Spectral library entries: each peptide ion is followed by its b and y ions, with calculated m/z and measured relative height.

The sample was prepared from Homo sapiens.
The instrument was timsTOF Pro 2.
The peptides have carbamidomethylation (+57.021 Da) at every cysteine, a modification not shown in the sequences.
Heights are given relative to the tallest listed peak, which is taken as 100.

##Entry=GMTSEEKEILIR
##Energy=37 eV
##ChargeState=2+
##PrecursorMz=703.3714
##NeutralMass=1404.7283
#Peak m/z, relative abundance, Ion
288.203, 75, y2
290.117, 30, b3
377.149, 33, b4
401.287, 63, y3
506.192, 76, b5
514.371, 100, y4
635.234, 64, b6
643.414, 72, y5
771.509, 13, y6
892.372, 14, b8
900.551, 61, y7
1005.456, 14, b9
1029.594, 86, y8
1116.626, 33, y9
1118.540, 16, b10
1217.674, 32, y10
1231.624, 13, b11

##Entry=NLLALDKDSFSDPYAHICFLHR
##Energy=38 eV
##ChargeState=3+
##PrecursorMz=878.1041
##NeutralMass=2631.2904
#Peak m/z, relative abundance, Ion
312.178, 11, y2
341.218, 40, b3
412.255, 15, b4
425.262, 9, y3
491.756, 58, y7++
527.274, 41, y8++
559.298, 38, b10++
572.330, 18, y4
608.806, 38, y9++
640.366, 7, b6
657.332, 100, y10++
732.361, 8, y5
758.362, 16, y12++
790.386, 16, b14++
845.445, 8, y6
894.434, 22, b16++
932.925, 45, y15++
950.976, 7, b17++
982.504, 7, y7
996.973, 20, y16++
1030.991, 28, b18++
1053.541, 16, y8
1054.486, 58, y17++
1111.028, 16, y18++
1117.589, 20, b10
1146.547, 45, y19++
1203.089, 47, y20++
1204.621, 15, b11
1216.604, 15, y9
1229.597, 44, b21++
1313.657, 7, y10
1319.648, 18, b12

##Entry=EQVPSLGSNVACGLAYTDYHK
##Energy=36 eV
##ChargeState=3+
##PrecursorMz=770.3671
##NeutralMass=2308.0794
#Peak m/z, relative abundance, Ion
258.108, 42, b2
284.172, 49, y2
357.177, 83, b3
447.235, 52, y3
541.262, 45, b5
562.262, 59, y4
614.277, 52, y10++
649.795, 41, y11++
654.346, 40, b6
663.310, 44, y5
798.399, 47, b8
826.373, 73, y6
828.378, 52, y15++
884.920, 31, y16++
897.410, 40, y7
912.442, 11, b9
928.436, 10, y17++
976.962, 100, y18++
1010.494, 10, y8
1011.511, 12, b10
1026.496, 47, y19++
1067.516, 10, y9
1082.548, 10, b11
1227.546, 23, y10
1242.578, 20, b12
1298.583, 57, y11
1299.600, 56, b13
1397.652, 24, y12

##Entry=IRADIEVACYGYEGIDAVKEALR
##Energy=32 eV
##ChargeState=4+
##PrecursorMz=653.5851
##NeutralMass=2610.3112
#Peak m/z, relative abundance, Ion
399.229, 100, b7++
434.748, 61, b8++
451.259, 100, y8++
456.257, 49, b4
507.801, 16, y9++
536.311, 32, y10++
569.341, 72, b5
600.833, 43, y11++
616.378, 23, y5
682.364, 47, y12++
698.383, 26, b6
710.875, 60, y13++
797.452, 27, b7
868.489, 23, b8
872.422, 11, y15++
907.941, 28, y16++
1014.594, 11, y9
1071.616, 62, y10
1200.658, 27, y11

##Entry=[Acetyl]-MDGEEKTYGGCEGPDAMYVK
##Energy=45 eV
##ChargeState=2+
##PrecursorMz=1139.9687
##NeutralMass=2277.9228
#Peak m/z, relative abundance, Ion
540.285, 97, y4
604.192, 90, b5
611.322, 26, y5
833.335, 62, b7
880.423, 100, y8
1053.419, 31, b9
1226.518, 36, y11
1399.514, 31, b12
1547.651, 54, y14

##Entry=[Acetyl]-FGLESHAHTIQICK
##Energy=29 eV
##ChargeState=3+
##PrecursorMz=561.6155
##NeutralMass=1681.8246
#Peak m/z, relative abundance, Ion
307.143, 39, y2
357.166, 36, b6++
420.228, 20, y3
489.234, 9, b4
548.286, 24, y4
554.290, 42, y9++
597.806, 34, y10++
661.370, 21, y5
662.327, 61, y11++
718.869, 51, y12++
747.380, 100, y13++
762.418, 43, y6
899.477, 34, y7
970.514, 9, y8